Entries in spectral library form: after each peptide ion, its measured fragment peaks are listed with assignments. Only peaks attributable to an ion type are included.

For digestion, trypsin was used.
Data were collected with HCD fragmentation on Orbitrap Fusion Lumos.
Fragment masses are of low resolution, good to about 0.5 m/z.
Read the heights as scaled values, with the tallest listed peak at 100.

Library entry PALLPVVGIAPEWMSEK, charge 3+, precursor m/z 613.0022
169.19 11 b2
258.14 11 y2-18
282.19 16 b3
346.16 8 y3-17
363.27 18 y3
374.23 19 b8^2
395.30 24 b4
396.38 9 b4 isotope
453.66 53 y7^2
466.52 15 b10^2
489.28 10 y8^2
492.45 10 b5
563.43 7 a6
591.39 63 b6
592.43 21 b6 isotope
680.39 23 y5
681.39 9 y5 isotope
690.41 11 b7
747.47 60 b8
748.52 30 b8 isotope
809.37 15 y6
810.34 9 y6 isotope
906.45 100 y7
907.44 58 y7 isotope
977.55 36 y8
978.59 19 y8 isotope
1147.57 17 y10
1148.59 12 y10 isotope
Estimated probability: 99%